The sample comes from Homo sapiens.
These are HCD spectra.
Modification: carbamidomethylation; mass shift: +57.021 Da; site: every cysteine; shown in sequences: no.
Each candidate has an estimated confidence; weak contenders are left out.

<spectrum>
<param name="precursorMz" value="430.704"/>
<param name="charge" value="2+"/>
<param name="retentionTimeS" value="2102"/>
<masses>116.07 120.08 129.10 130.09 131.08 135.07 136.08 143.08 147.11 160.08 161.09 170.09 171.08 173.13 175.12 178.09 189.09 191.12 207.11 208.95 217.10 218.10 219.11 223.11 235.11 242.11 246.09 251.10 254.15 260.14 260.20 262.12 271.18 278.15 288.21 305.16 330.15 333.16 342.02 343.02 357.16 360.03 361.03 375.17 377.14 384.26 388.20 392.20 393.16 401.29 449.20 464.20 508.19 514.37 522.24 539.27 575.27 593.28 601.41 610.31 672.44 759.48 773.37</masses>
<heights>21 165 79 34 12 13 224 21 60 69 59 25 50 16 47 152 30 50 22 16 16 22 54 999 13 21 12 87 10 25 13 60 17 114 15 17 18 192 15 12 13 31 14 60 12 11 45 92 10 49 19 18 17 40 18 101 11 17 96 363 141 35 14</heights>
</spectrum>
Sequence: SYAFNMK
ID confidence: 99%
Also possible: none in contention
Modified residues: none
Calculated monoisotopic mass: 859.3898 Da
Explained intensity: 70%
Bonds covered: 6 of 6
Neutral mass: 859.393 Da
Stretches of unproven order: none
Peaks accounted for:
- a2, 223.11
- y5, 610.31
- imm(Y), 136.08
- AFN internal, 333.16
- imm(F), 120.08
- y2, 278.15
- y4, 539.27
- y3, 392.20
- b2, 251.10
- y1-H2O, 129.10
- FN internal, 262.12
- y3-NH3, 375.17
- y1, 147.11
- AF internal, 219.11
- AF-CO internal, 191.12
- y1-NH3, 130.09
- y2-H2O, 260.14
- NM-CO internal, 218.10
- YA-CO internal, 207.11
- y4-NH3, 522.24
- AFNM internal, 464.20
- y5-NH3, 593.28
- y6, 773.37
- YA internal, 235.11
- NM internal, 246.09
- FNM internal, 393.16